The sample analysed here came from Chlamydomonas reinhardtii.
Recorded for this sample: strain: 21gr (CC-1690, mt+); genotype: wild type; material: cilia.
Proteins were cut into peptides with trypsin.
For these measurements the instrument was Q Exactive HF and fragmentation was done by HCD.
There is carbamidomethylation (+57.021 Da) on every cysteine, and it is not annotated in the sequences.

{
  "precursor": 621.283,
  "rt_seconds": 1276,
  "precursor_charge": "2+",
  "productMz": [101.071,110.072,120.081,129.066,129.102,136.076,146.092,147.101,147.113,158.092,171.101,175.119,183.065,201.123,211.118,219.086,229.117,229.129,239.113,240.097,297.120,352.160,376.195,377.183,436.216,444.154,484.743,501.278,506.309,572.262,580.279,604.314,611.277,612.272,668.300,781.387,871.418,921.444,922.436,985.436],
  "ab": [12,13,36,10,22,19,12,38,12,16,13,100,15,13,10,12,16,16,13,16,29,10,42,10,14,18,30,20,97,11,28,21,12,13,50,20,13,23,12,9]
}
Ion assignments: 175.119 y1, 377.183 y3, 611.277 y5, 668.300 y6, 781.387 y7, 985.436 y9, 158.092 y1-NH3, 921.444 y9-CH4SO, 239.113 b2-H2O, 240.097 b2-NH3, 297.120 b3-NH3, 444.154 b4-NH3, 101.071 a1, 229.129 a2, 612.272 precursor-H2O 2+, 120.081 imm F
First choice: QQGM[+15.9949]LGSFSDR, confident
Modified residues: oxidation on M4
Calculated monoisotopic mass: 1240.5506 Da
Explained intensity: 44%
Bond coverage: 6 of 10
Neutral mass: 1240.551 Da
Stretches of unproven order: G3-M4, S7-F8, S9-D10